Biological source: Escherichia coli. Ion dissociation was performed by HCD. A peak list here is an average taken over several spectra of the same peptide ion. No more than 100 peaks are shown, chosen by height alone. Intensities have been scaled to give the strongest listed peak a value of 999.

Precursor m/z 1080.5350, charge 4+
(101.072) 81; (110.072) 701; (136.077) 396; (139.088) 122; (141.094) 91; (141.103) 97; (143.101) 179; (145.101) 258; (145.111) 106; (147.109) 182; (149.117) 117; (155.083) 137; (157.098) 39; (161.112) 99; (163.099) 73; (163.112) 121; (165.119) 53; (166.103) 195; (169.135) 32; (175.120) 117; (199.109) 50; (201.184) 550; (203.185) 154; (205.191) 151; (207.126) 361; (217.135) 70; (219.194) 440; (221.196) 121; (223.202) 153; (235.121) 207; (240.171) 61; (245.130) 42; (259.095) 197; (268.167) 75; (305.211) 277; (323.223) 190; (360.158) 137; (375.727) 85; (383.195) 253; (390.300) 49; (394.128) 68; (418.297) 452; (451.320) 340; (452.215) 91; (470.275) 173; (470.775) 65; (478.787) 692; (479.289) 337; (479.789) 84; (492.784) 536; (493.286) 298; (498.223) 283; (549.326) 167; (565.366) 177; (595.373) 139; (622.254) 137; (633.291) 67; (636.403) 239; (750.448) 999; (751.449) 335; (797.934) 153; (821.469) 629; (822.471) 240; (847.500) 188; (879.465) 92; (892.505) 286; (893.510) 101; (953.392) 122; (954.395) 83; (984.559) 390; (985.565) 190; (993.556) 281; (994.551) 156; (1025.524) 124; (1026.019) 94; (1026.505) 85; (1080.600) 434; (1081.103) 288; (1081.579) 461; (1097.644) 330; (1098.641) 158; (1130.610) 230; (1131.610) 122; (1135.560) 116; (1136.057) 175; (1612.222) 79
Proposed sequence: [iTRAQ8plex]-IFANPHLPGIDDYYEPFDFDYQNLHTAPEGSK[iTRAQ8plex]
Reliability: 99%
Close rivals: none found
Elemental formula: C186[13C]14H284N46[15N]2O59
Monoisotopic mass: 4318.1109 Da
Source protein: Respiratory nitrate reductase 1 beta chain (narH, P11349)
Residues: 88-119
Organism: Escherichia coli
Annotation: [(101.07, "Q immonium"), (110.07, "H immonium"), (136.08, "Y immonium"), (155.08, "int(PG)"), (207.13, "int(PH-CO)"), (217.14, "int(PF-CO)"), (235.12, "int(PH)"), (245.13, "int(PF)"), (268.17, "int(LPG)"), (305.21, "tag ion"), (360.16, "int(PFD)"), (383.20, "int(PGID)"), (390.30, "a1"), (394.13, "int(DDY)"), (418.30, "b1"), (451.32, "y1"), (492.78, "b6++"), (493.29, "b6++ 13C"), (498.22, "int(PGIDD)"), (549.33, "b7++"), (565.37, "b2"), (595.37, "y3"), (622.25, "int(PFDFD)"), (636.40, "b3"), (750.45, "b4"), (751.45, "b4 13C"), (797.93, "b12++"), (821.47, "y5"), (822.47, "y5 13C"), (847.50, "b5"), (879.47, "b13++"), (892.51, "y6"), (893.51, "y6 13C"), (984.56, "b6"), (985.57, "b6 13C"), (993.56, "y7"), (994.55, "y7 13C"), (1025.52, "b15++"), (1026.02, "b15++ 13C"), (1026.51, "b15++ 13C2"), (1097.64, "b7"), (1098.64, "b7 13C"), (1130.61, "y8"), (1131.61, "y8 13C"), (1135.56, "y17++"), (1136.06, "y17++ 13C")]